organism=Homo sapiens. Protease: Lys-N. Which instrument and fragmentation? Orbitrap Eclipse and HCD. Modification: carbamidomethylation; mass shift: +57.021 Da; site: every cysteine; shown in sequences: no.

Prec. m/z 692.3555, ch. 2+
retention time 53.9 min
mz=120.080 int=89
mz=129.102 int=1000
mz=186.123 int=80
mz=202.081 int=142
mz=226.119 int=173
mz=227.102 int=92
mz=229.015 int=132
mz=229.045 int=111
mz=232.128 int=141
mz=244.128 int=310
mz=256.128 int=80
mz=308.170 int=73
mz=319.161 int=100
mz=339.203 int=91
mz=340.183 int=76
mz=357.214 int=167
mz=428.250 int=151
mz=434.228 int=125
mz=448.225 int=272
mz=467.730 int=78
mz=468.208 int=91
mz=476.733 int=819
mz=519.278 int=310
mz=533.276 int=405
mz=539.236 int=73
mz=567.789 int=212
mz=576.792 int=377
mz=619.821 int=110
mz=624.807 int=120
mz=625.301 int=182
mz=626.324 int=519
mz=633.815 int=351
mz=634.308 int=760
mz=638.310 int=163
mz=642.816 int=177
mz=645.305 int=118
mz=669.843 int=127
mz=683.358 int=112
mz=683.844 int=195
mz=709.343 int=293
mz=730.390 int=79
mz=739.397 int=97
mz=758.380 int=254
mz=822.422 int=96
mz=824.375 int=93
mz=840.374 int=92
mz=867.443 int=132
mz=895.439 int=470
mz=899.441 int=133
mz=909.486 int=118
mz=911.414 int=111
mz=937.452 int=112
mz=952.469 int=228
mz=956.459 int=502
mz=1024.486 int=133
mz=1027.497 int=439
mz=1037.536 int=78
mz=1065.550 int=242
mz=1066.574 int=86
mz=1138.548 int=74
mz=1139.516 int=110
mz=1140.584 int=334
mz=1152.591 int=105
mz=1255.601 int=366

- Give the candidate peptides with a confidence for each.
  {"KDLAGCIHGLSNV": 0.99}

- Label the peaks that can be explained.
  202.081 [internal SN]; 226.119 [b2-H2O]; 227.102 [b2-NH3]; 232.128 [y2]; 244.128 [b2]; 308.170 [internal IHG]; 319.161 [y3]; 339.203 [b3-H2O]; 340.183 [b3-NH3]; 357.214 [b3]; 428.250 [b4]; 448.225 [b8 2+]; 467.730 [b9-H2O 2+]; 476.733 [b9 2+]; 533.276 [b10 2+]; 567.789 [b11-H2O 2+]; 576.792 [b11 2+]; 624.807 [b12-H2O 2+]; 625.301 [b12-NH3 2+]; 626.324 [y6]; 633.815 [b12 2+]; 645.305 [b6]; 683.358 [prec-H2O 2+]; 683.844 [prec-NH3 2+]; 730.390 [a7]; 739.397 [y7]; 758.380 [b7]; 867.443 [a8]; 895.439 [b8]; 899.441 [y8]; 952.469 [b9]; 956.459 [y9]; 1027.497 [y10]; 1065.550 [b10]; 1140.584 [y11]; 1152.591 [b11]; 1255.601 [y12]

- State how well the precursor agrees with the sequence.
  Calculated m/z 692.3561 implies an error of -0.9 ppm.